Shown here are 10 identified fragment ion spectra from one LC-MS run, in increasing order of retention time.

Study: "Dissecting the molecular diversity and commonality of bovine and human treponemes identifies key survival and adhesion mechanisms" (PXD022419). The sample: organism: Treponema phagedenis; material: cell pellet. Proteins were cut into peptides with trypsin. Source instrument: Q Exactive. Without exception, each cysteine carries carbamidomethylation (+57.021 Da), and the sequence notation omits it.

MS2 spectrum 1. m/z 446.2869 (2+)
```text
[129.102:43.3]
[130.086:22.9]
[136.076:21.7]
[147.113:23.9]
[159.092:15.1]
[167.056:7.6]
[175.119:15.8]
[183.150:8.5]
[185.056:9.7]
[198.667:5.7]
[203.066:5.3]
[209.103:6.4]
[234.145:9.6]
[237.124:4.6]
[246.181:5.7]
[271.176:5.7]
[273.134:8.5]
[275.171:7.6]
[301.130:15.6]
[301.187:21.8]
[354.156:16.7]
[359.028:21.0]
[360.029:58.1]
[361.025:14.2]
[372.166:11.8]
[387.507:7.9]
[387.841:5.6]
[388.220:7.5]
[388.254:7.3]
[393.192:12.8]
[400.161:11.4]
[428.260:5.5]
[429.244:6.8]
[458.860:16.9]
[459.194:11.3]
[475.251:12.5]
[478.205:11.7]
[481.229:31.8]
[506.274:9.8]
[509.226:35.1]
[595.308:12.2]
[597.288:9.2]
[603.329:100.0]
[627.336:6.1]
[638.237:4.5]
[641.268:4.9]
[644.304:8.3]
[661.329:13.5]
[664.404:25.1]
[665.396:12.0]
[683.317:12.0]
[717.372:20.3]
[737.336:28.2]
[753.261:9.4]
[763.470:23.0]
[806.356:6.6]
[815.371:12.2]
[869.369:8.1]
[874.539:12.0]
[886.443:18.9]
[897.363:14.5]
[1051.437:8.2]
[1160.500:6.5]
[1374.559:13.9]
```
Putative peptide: KVYLIGAK (90%)
Share of listed intensity explained: 18%
Protein: Acetyl-CoA C-acetyltransferase (atoB, A0A0B7GYD1)
Order not shown by the fragments: Y3-L4, G6-A7
Ions assigned: 147.113 = y1 +K, 275.171 = y3 +GA, 388.254 = y4 +I, 664.404 = y6 +YL, 763.470 = y7 +V, 129.102 = y1-18, 130.086 = y1-17, 136.076 = Y immonium
Looks chimeric with: HYAHIDCPGHADYVK (4+, m/z 446.46): 246.181 = y2, 301.130 = b2, 372.166 = b3, 509.226 = b4, 595.308 = y5, 737.336 = b6, 886.443 = y8, 897.363 = b7, 1051.437 = b9, 1374.559 = b12

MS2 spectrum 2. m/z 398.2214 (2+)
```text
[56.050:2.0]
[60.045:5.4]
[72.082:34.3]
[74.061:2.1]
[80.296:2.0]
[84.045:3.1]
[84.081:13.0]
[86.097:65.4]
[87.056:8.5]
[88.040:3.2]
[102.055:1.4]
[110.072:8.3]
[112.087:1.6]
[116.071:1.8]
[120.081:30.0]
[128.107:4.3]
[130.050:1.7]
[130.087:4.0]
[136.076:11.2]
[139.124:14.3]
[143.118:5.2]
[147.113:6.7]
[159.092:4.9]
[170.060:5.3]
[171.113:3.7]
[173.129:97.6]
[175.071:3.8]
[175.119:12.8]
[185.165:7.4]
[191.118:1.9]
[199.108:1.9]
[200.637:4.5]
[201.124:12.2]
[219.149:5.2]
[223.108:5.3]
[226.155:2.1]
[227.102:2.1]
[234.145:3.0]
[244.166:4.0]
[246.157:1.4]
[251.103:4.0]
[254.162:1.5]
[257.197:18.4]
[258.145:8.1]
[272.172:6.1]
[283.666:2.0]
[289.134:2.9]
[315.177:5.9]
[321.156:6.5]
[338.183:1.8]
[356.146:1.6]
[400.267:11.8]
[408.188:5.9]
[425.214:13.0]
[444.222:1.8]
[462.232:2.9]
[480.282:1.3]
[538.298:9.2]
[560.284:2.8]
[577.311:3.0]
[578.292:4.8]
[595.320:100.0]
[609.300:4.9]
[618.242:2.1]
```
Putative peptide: SLGLSYR (99%)
Share of listed intensity explained: 60%
Protein: Putative glutamine transport system permease protein GlnP (FUT82_03685, A0A0B7GWK8)
Order not shown by the fragments: S1-L2
Ions assigned: 175.119 = y1 +R, 338.183 = y2 +Y, 425.214 = y3 +S, 538.298 = y4 +L, 595.320 = y5 +G, 201.124 = b2 +SL, 258.145 = b3 +G, 321.156 = y2-17, 408.188 = y3-17, 577.311 = y5-18, 578.292 = y5-17, 60.045 = a1, 173.129 = a2, 143.118 = internal LG-28, 171.113 = internal LG, 223.108 = internal SY-28, 251.103 = internal SY, 86.097 = L/I immonium, 112.087 = R-17 immonium, 136.076 = Y immonium

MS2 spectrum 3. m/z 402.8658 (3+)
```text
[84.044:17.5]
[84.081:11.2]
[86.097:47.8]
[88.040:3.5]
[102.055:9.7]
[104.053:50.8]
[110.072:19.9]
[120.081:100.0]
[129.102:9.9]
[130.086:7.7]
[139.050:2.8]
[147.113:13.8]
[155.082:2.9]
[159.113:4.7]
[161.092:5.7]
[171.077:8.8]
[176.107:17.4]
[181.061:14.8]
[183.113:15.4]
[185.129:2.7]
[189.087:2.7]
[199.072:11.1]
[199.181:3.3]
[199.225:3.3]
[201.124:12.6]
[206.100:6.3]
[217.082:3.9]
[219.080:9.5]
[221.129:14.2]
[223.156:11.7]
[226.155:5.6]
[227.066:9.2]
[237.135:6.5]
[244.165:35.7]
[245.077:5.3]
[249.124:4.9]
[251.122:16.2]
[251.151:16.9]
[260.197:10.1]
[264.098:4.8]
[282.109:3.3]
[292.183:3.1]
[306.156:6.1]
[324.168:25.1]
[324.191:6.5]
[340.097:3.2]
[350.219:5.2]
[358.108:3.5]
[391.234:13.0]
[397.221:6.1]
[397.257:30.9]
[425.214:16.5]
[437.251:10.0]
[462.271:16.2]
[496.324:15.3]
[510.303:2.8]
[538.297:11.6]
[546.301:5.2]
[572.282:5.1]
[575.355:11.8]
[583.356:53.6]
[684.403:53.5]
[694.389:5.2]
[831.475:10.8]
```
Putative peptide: EDMFTSVHIK (99%)
Share of listed intensity explained: 71%
Order not shown by the fragments: E1-D2
Ions assigned: 147.113 = y1 +K, 260.197 = y2 +I, 397.257 = y3 +H, 496.324 = y4 +V, 583.356 = y5 +S, 292.183 = y5^2, 684.403 = y6 +T, 831.475 = y7 +F, 245.077 = b2 +ED, 129.102 = y1-18, 130.086 = y1-17, 227.066 = b2-18, 358.108 = b3-18, 102.055 = a1, 217.082 = a2, 161.092 = internal TS-28, 171.077 = internal TS-18, 189.087 = internal TS, 221.129 = internal FT-28, 223.156 = internal HI-28, 237.135 = internal VH, 249.124 = internal FT, 251.151 = internal HI, 306.156 = internal SVH-18, 324.168 = internal SVH, 350.219 = internal VHI, 425.214 = internal TSVH, 437.251 = internal SVHI, 84.044 = E-18 immonium, 84.081 = K-17 immonium, 86.097 = L/I immonium, 88.040 = D immonium, 104.053 = M immonium, 110.072 = H immonium, 120.081 = F immonium

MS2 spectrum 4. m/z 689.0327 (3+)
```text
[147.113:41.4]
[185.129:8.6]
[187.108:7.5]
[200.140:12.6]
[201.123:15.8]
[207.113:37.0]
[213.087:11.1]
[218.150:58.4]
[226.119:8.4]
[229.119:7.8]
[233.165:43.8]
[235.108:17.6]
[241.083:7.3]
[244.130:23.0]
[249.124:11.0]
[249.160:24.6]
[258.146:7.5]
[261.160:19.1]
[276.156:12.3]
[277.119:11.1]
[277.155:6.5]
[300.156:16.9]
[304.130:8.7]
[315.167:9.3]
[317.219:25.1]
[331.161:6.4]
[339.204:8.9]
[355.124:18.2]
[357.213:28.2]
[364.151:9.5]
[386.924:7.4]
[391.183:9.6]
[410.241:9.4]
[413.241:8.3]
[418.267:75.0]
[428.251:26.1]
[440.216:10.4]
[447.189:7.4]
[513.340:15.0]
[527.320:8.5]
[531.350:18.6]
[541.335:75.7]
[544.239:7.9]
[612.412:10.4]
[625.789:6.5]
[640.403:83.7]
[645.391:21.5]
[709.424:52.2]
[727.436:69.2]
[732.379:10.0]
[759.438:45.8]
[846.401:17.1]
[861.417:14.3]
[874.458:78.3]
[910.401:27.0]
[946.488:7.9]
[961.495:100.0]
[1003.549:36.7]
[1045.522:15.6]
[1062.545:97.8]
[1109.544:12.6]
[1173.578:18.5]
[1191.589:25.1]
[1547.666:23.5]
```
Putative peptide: KDIALVSFETSDNNITVAK (99%)
Share of listed intensity explained: 78%
Protein: Do family serine endopeptidase (FUT82_02860, A0A0B7GXS8)
Order not shown by the fragments: K1-D2
Ions assigned: 147.113 = y1 +K, 218.150 = y2 +A, 317.219 = y3 +V, 418.267 = y4 +T, 531.350 = y5 +I, 645.391 = y6 +N, 759.438 = y7 +N, 874.458 = y8 +D, 961.495 = y9 +S, 1062.545 = y10 +T, 1191.589 = y11 +E, 244.130 = b2 +KD, 357.213 = b3 +I, 428.251 = b4 +A, 541.335 = b5 +L, 640.403 = b6 +V, 727.436 = b7 +S, 1003.549 = b9 +FE, 200.140 = y2-18, 201.123 = y2-17, 513.340 = y5-18, 1045.522 = y10-17, 1173.578 = y11-18, 226.119 = b2-18, 339.204 = b3-18, 410.241 = b4-18, 709.424 = b7-18, 612.412 = a6, 185.129 = internal IA, 187.108 = internal VS, 207.113 = internal SF-28, 229.119 = internal DI, 235.108 = internal SF, 249.124 = internal FE-28, 277.119 = internal FE, 300.156 = internal DIA, 364.151 = internal SFE, 413.241 = internal DIAL

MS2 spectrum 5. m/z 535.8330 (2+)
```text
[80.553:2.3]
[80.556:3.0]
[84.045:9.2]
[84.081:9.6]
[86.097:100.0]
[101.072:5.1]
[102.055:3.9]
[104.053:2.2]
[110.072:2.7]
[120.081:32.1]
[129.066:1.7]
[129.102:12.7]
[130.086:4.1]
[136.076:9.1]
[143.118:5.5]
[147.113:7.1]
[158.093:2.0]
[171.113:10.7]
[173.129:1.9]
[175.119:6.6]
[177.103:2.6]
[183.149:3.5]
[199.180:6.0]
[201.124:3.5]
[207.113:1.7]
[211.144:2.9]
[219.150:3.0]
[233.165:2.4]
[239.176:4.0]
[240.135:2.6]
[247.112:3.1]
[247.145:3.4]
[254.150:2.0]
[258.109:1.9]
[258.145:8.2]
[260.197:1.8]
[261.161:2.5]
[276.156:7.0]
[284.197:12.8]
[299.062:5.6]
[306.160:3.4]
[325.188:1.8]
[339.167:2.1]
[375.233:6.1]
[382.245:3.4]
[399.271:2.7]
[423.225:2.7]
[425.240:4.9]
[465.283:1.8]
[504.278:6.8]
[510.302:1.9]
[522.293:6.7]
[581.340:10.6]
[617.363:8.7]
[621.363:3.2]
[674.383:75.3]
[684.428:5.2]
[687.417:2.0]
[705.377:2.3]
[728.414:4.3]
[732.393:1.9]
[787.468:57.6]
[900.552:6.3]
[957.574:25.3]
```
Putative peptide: IGIIGLETVR (99%)
Share of listed intensity explained: 61%
Protein: Putative 5'-nucleotidase (TPHV1_50079, A0A0B7GVV9)
Order not shown by the fragments: T8-V9
Ions assigned: 175.119 = y1 +R, 375.233 = y3 +TV, 504.278 = y4 +E, 617.363 = y5 +L, 674.383 = y6 +G, 787.468 = y7 +I, 900.552 = y8 +I, 957.574 = y9 +G, 171.113 = b2 +IG, 284.197 = b3 +I, 158.093 = y1-17, 143.118 = a2, 173.129 = internal TV-28, 201.124 = internal TV, 84.045 = E-18 immonium, 86.097 = L/I immonium, 102.055 = E immonium
Looks chimeric with: KGPVQAFEQVFVEK (3+, m/z 535.96): 147.113 = y1, 276.156 = y2, 382.245 = b4, 510.302 = b5, 522.293 = y4, 581.340 = b6, 621.363 = y5, 728.414 = b7

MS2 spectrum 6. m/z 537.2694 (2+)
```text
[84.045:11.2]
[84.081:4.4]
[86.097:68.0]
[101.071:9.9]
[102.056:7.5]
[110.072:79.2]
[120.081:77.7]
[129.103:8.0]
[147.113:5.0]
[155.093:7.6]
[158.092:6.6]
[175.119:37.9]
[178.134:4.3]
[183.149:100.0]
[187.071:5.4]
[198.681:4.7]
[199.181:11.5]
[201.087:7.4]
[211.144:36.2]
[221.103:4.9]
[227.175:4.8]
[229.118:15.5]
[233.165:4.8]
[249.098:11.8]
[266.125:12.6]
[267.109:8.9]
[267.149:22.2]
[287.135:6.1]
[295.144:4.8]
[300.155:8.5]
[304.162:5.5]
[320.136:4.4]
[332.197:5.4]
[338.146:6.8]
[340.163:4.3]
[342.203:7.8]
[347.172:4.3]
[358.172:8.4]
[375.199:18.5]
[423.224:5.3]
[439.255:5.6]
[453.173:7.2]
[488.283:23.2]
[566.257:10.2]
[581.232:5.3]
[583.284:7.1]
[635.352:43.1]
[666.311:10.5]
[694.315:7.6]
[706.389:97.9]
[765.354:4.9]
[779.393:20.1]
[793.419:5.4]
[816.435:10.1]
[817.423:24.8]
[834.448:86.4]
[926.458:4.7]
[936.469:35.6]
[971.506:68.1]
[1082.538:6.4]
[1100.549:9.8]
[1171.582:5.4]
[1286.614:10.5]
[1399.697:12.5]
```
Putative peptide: FFIENFEK (98%)
Share of listed intensity explained: 21%
Protein: V-type ATP synthase beta chain (atpB, A0A0B7GQB5)
Order not shown by the fragments: E4-N5, F6-E7
Ions assigned: 147.113 = y1 +K, 423.224 = y3 +FE, 666.311 = y5 +EN, 779.393 = y6 +I, 926.458 = y7 +F, 295.144 = b2 +FF, 129.103 = y1-18, 267.149 = a2, 84.045 = E-18 immonium, 84.081 = K-17 immonium, 86.097 = L/I immonium, 102.056 = E immonium, 120.081 = F immonium

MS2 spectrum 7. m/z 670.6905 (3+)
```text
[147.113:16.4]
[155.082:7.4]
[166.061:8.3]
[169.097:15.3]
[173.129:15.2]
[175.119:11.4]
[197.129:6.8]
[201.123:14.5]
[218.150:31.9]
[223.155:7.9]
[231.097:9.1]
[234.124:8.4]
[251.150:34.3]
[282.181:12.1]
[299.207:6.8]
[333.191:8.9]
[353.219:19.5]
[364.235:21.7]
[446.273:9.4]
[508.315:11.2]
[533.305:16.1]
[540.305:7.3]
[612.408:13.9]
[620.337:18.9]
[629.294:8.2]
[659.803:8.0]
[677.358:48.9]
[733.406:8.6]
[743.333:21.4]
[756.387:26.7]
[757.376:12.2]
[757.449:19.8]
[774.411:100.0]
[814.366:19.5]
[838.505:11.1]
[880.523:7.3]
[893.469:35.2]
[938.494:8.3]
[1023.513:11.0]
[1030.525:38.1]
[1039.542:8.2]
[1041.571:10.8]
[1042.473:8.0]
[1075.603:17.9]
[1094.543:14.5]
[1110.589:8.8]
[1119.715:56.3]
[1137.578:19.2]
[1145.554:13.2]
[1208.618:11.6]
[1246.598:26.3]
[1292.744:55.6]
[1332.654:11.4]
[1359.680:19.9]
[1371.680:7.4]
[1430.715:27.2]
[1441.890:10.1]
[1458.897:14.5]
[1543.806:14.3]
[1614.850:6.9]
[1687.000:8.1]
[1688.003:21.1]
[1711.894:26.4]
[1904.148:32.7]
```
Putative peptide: LGQPALALTDHGNMFGVLR (99%)
Share of listed intensity explained: 19%
Protein: DNA polymerase III subunit alpha (dnaE, A0A0B7GS92)
Order not shown by the fragments: L1-Q3, G12-L18
Ions assigned: 175.119 = y1 +R, 893.469 = y8, 1030.525 = y9 +H, 1145.554 = y10 +D, 1246.598 = y11 +T, 1359.680 = y12 +L, 1430.715 = y13 +A, 1543.806 = y14 +L, 1614.850 = y15 +A, 1711.894 = y16 +P
Looks chimeric with: IHLFMGGIGPDGHIAFNEPGSSLASR (4+, m/z 670.84): 251.150 = b2, 333.191 = y3, 364.235 = b3, 446.273 = y4, 533.305 = y5, 620.337 = y6, 677.358 = y7, 756.387 = b7, 774.411 = y8, 1332.654 = b13

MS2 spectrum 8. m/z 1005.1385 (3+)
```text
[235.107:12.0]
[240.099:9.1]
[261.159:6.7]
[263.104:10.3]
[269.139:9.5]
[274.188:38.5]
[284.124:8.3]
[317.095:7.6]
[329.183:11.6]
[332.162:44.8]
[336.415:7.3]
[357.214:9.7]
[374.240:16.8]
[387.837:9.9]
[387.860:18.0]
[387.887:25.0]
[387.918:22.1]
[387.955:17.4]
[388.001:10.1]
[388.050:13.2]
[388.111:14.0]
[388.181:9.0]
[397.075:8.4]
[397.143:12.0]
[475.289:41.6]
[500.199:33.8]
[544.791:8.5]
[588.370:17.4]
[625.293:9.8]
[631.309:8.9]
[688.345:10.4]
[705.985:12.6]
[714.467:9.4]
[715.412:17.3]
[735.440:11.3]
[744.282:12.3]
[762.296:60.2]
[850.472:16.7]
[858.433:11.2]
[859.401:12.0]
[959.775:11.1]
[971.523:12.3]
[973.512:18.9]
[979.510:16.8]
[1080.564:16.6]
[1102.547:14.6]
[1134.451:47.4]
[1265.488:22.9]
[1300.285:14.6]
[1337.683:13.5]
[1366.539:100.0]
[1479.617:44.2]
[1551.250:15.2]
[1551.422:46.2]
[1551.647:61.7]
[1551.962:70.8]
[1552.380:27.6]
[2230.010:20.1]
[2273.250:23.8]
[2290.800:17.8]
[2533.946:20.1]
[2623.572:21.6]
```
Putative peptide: TTFLTGFPGETDFDFEQTEDFLTNLK (90%)
Share of listed intensity explained: 16%
Protein: MiaB/RimO family radical SAM methylthiotransferase (FUT82_16240, A0AAE6IWA9)
Order not shown by the fragments: T1-F15, E16-Q17, N24-K26
Ions assigned: 374.240 = y3 +NLK, 475.289 = y4 +T, 588.370 = y5 +L, 735.440 = y6 +F, 850.472 = y7 +D, 979.510 = y8 +E, 1080.564 = y9 +T, 1337.683 = y11 +EQ, 357.214 = y3-17, 332.162 = b3-18

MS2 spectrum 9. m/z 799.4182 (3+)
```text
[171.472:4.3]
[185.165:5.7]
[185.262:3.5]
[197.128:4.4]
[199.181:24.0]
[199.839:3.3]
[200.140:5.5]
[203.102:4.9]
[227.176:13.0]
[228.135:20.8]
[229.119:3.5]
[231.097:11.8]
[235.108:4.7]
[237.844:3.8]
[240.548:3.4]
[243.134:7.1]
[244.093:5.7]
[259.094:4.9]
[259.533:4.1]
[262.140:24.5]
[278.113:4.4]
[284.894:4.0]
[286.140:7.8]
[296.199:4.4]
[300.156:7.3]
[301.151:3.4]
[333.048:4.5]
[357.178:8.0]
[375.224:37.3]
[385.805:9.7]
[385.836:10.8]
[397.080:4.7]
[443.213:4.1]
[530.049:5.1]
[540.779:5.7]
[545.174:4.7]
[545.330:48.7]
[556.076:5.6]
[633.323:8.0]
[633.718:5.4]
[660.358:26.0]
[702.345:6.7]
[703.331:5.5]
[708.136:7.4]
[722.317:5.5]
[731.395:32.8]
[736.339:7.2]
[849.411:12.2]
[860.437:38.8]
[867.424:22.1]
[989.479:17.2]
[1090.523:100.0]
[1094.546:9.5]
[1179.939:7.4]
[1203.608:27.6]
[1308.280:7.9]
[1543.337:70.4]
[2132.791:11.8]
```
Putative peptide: ILENYSFVQVLTEEADGIIDK (90%)
Share of listed intensity explained: 70%
Protein: RNA-binding protein (FUT82_05415, A0A0B7GU21)
Order not shown by the fragments: E3-Y5, S6-F7, V8-Q9, G17-I18, D20-K21
Ions assigned: 262.140 = y2 +DK, 375.224 = y3 +I, 545.330 = y5 +GI, 660.358 = y6 +D, 731.395 = y7 +A, 860.437 = y8 +E, 989.479 = y9 +E, 1090.523 = y10 +T, 1203.608 = y11 +L, 227.176 = b2 +IL, 633.323 = b5 +ENY, 867.424 = b7 +SF, 1094.546 = b9 +VQ, 702.345 = b6-18, 703.331 = b6-17, 849.411 = b7-18, 199.181 = a2, 200.140 = internal VQ-28, 203.102 = internal TE-28, 228.135 = internal VQ, 229.119 = internal ID, 231.097 = internal TE, 235.108 = internal SF, 243.134 = internal LE, 244.093 = internal EN, 259.094 = internal EE, 278.113 = internal NY, 286.140 = internal DGI, 357.178 = internal LEN

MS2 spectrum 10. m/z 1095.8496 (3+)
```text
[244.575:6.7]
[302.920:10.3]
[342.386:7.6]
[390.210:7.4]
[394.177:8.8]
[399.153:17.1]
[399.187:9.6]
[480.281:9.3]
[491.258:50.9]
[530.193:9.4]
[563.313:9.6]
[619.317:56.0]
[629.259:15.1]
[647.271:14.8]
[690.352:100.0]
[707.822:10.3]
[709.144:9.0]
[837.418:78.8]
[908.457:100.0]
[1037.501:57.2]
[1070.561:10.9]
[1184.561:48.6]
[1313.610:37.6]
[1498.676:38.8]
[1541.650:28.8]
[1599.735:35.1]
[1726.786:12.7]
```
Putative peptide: EESAMVLTDSIVYTFTGQEFEAFAQTNTR (90%)
Share of listed intensity explained: 83%
Protein: Cyclic nucleotide-binding domain protein (FUT82_12820, A0A0B7H2L8)
Order not shown by the fragments: E1-V6, L7-F15, G17-Q18, N27-R29
Ions assigned: 390.210 = y3 +NTR, 491.258 = y4 +T, 619.317 = y5 +Q, 690.352 = y6 +A, 837.418 = y7 +F, 908.457 = y8 +A, 1037.501 = y9 +E, 1184.561 = y10 +F, 1313.610 = y11 +E, 1498.676 = y13 +GQ, 1599.735 = y14 +T, 647.271 = b6, 399.153 = b4-18, 530.193 = b5-18, 629.259 = b6-18